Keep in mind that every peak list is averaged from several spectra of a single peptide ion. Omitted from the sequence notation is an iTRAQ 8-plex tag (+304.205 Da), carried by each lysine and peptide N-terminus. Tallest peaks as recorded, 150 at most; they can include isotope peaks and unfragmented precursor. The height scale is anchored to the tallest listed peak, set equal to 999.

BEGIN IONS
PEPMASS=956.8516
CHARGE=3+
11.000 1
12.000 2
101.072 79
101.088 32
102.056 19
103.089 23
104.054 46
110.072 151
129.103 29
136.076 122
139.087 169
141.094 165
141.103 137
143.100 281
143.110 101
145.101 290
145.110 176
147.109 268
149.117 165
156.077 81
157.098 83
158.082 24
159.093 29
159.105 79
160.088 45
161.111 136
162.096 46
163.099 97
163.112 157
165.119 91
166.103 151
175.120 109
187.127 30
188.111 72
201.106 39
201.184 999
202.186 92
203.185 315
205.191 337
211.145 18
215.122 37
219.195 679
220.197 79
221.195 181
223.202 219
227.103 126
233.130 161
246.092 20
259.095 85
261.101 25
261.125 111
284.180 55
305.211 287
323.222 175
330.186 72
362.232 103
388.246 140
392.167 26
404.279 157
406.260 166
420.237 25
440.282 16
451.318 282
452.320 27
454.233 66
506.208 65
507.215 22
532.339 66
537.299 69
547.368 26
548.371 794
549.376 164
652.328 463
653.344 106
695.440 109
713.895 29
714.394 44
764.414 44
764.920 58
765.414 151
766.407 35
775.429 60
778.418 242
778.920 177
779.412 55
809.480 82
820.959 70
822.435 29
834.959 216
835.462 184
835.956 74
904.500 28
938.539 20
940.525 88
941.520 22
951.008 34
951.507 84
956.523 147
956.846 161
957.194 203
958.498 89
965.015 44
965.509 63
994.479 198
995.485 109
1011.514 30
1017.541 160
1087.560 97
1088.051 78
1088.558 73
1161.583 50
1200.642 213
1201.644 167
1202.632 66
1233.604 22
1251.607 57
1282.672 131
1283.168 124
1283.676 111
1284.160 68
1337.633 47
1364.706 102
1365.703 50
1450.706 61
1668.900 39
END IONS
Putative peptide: TMDIGGDKELPYMNFPK (0.99)
Mods: only the fixed ones
Share of listed intensity explained: 37%
Order not fixed by the main ion series: G6-D7, P11-Y12
Fragment assignments: 548.371 (y2); 652.328 (b3); 305.211 (whole tag); 451.318 (y1); 778.418 (b9++); 834.959 (b10++); 1200.642 (y7); 957.194 (parent+++ M+1); 994.479 (b7); 835.462 (b10++ M+1); 778.920 (b9++ M+1); 1201.644 (y7 M+1); 406.260 (b1); 549.376 (y2 M+1); 956.846 (parent+++); 765.414 (b4); 136.076 (imm(Y)); 995.485 (b7 M+1); 695.440 (y3); 1087.560 (b14++); 940.525 (y5); 809.480 (y4); 1088.051 (b14++ M+1); 835.956 (b10++ M+2); 1088.558 (b14++ M+2); 537.299 (b2); 1202.632 (y7 M+2); 506.208 (int. PYMN); 965.509 (b12++ M+1); 779.412 (b9++ M+2); 104.054 (imm(M)); 714.394 (b8++ M+1); 965.015 (b12++); 1668.900 (b10); 766.407 (b4 M+1); 822.435 (b5); 713.895 (b8++); 452.320 (y1 M+1); 392.167 (int. PYM); 507.215 (int. PYMN M+1); 941.520 (y5 M+1); 102.056 (imm(E))

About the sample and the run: The biological material was derived from Escherichia coli. Tandem mass spectra were obtained by HCD.